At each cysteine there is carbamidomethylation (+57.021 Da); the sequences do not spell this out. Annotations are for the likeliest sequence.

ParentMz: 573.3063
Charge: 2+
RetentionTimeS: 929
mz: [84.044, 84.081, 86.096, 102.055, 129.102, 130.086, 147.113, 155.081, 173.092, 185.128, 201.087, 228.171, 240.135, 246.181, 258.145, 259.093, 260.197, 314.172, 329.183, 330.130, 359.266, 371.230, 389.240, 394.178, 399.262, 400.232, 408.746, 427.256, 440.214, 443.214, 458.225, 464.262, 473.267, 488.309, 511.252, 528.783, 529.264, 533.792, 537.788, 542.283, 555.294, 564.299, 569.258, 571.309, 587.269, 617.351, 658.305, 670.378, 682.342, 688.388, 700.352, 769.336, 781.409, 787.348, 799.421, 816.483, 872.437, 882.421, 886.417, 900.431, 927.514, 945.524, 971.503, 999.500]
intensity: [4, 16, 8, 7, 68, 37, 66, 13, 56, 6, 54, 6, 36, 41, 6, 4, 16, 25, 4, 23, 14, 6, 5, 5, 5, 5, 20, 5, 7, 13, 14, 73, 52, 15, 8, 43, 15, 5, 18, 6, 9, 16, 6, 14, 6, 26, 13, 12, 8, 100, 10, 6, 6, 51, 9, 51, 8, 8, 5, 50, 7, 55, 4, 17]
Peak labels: 147.113 = y1+ +K, 246.181 = y2+ +V, 359.266 = y3+ +I, 488.309 = y4+ +E, 617.351 = y5+ +E, 688.388 = y6+ +A, 816.483 = y7+ +K, 408.746 = y7++, 945.524 = y8+ +E, 473.267 = y8++, 537.788 = y9++ +E, 201.087 = b2+ +AE, 330.130 = b3+ +E, 458.225 = b4+ +K, 529.264 = b5+ +A, 658.305 = b6+ +E, 787.348 = b7+ +E, 394.178 = b7++, 900.431 = b8+ +I, 999.500 = b9+ +V, 129.102 = y1-H2O+, 130.086 = y1-NH3+, 228.171 = y2-H2O+, 670.378 = y6-H2O+, 400.232 = y7-NH3++, 927.514 = y8-H2O+, 464.262 = y8-H2O++, 528.783 = y9-H2O++, 440.214 = b4-H2O+, 511.252 = b5-H2O+, 769.336 = b7-H2O+, 882.421 = b8-H2O+, 173.092 = a2+, 872.437 = a8+, 971.503 = a9+, 564.299 = precursor-H2O++, 240.135 = internal-EK-H2O, 258.145 = internal-EK, 259.093 = internal-EE, 329.183 = internal-EKA, 443.214 = internal-AEEI, 84.044 = E-H2O immonium, 84.081 = K-NH3 immonium, 86.096 = L/I immonium, 102.055 = E immonium
Best hit: AEEKAEEIVK
Probability correct: 99%
Competing matches: n/a
PTMs: none
Molecular formula: C49H84N12O19
Theoretical neutral mass: 1144.5976 Da
Mass error: +0.4 ppm
Neutral mass: 1144.598 Da
Stretches of unproven order: none

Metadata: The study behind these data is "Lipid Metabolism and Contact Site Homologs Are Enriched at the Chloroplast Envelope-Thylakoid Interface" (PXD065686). The sample comes from Lathyrus oleraceus. Conditions of this sample: material: chloroplast membrane fraction; extract: sucrose gradient membrane fraction, in-gel tryptic digest. The sample was digested using trypsin. Recorded on Orbitrap Eclipse.